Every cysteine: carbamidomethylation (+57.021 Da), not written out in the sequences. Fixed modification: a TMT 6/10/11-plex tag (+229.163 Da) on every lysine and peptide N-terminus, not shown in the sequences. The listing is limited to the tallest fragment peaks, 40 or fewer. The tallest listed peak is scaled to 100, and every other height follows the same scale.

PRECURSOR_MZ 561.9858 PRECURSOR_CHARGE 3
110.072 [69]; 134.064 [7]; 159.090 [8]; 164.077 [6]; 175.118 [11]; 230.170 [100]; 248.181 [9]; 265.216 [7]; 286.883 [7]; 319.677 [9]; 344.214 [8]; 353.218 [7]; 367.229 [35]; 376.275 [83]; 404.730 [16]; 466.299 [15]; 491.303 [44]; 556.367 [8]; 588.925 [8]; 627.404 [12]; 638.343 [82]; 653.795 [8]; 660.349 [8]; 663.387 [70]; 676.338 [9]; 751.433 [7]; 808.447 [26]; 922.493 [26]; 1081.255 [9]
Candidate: HVGDLGNVTADK
Confidence: 0.99
Alternatives: none in contention
Chemical formula: C67[13C]8H124N18[15N]2O23 | Theoretical neutral mass: 1682.9357 Da | Share of listed intensity explained: 82% | Bond coverage: 9 of 11 | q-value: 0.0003 | Protein: Superoxide dismutase [Cu-Zn] (SOD1, P00441) | Residues: 81-92 | Organism: Homo sapiens | Measured neutral mass: 1682.936 Da
Assignments:
| m/z | ion |
|---|---|
| 110.072 | immonium H |
| 230.170 | whole tag |
| 319.677 | b4^2 |
| 367.229 | b1 |
| 376.275 | y1 |
| 404.730 | b6^2 |
| 466.299 | b2 |
| 491.303 | y2 |
| 638.343 | b4 |
| 663.387 | y4 |
| 751.433 | b5 |
| 808.447 | b6 |
| 922.493 | b7 |

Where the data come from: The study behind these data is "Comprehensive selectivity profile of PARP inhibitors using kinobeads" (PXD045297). Source species: Homo sapiens. Recorded for this sample: material: lysate mix of HEK293, K-562, HepG2 cells and placenta; method: kinobeads pull-down, TMT labelled. For digestion, trypsin was used.